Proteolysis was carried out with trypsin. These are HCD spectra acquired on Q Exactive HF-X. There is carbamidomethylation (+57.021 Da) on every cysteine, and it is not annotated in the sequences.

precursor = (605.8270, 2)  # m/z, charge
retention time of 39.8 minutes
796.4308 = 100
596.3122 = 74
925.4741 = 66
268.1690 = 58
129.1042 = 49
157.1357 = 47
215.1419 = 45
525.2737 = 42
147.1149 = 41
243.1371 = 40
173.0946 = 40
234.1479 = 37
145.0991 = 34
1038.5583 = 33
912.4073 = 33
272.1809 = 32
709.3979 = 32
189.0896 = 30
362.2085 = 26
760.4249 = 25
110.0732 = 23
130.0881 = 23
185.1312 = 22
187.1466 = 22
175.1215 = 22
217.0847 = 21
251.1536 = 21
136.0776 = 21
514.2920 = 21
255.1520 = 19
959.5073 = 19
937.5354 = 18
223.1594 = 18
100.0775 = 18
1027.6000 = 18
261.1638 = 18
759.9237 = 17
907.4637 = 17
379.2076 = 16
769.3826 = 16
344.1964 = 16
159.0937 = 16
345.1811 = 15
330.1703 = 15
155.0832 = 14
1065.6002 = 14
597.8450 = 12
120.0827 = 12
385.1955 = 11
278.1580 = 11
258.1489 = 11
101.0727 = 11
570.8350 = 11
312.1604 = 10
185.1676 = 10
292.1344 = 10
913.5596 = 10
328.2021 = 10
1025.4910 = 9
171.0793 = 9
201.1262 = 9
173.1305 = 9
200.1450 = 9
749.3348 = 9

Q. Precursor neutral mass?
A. 1209.639 Da [(m/z − 1.00728) × 2].

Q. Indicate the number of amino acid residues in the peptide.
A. 11 amino acid residues.

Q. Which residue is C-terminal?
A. Residue: lysine (K).

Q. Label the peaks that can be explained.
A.
147.1149  y1
234.1479  y2
362.2085  y3
525.2737  y4
596.3122  y5
709.3979  y6
796.4308  y7
925.4741  y8
1038.5583  y9
173.0946  b2
129.1042  y1-H2O
130.0881  y1-NH3
344.1964  y3-H2O
345.1811  y3-NH3
907.4637  y8-H2O
155.0832  b2-H2O
268.1690  b3-H2O
145.0991  a2
157.1357  int IA-CO
173.1305  int SI-CO
185.1312  int IA
187.1466  int TL-CO
189.0896  int ES-CO
201.1262  int SI
215.1419  int TL
217.0847  int ES
243.1371  int LE
292.1344  int YQ
312.1604  int LES-H2O
330.1703  int LES
101.0727  immonium Q
136.0776  immonium Y

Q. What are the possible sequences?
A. ATLESIAYQSK
Conf.: 99%